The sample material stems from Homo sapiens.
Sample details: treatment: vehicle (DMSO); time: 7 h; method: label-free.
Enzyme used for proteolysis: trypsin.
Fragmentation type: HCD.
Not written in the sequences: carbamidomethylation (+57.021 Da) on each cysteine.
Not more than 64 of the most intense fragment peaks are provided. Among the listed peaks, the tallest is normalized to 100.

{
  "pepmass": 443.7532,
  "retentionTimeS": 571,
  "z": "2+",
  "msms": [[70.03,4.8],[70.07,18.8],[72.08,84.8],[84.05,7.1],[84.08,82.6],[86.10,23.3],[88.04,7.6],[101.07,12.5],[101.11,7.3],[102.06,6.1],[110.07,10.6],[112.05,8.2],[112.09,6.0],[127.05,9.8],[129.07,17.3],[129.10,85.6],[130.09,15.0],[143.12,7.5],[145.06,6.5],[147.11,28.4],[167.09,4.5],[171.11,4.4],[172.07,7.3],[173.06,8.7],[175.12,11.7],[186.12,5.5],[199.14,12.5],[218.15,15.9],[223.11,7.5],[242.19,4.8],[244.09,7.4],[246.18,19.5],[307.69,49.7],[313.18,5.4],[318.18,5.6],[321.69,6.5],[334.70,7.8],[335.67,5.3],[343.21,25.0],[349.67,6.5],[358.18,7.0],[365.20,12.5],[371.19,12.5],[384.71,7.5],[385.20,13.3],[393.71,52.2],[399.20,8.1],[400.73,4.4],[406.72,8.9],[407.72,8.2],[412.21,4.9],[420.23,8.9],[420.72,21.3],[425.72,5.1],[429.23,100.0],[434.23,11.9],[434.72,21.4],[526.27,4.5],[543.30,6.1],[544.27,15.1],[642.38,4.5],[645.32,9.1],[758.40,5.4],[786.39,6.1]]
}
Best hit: KLTPEGNK
Estimated confidence: 0.90
Chemical formula: C38H67N11O13 | Monoisotopic mass: 885.4920 Da | Explained intensity: 32% | Bonds covered: 5 of 7 | Source protein: TBC1 domain family member 2B (TBC1D2B, Q9UPU7) | Residues: 275-282 | Organism: Homo sapiens | Order taken from the database: P4-E5, G6-N7
Interpreted peaks: {"imm P": 70.07, "imm E-H2O": 84.05, "imm K-NH3": 84.08, "imm L/I": 86.10, "a1": 101.11, "imm E": 102.06, "y1-H2O": 129.10, "y1-NH3": 130.09, "y1": 147.11, "b2": 242.19, "y3": 318.18, "y7-NH3++": 371.19, "y5-H2O": 526.27, "y5": 544.27, "y6": 645.32, "y7": 758.40}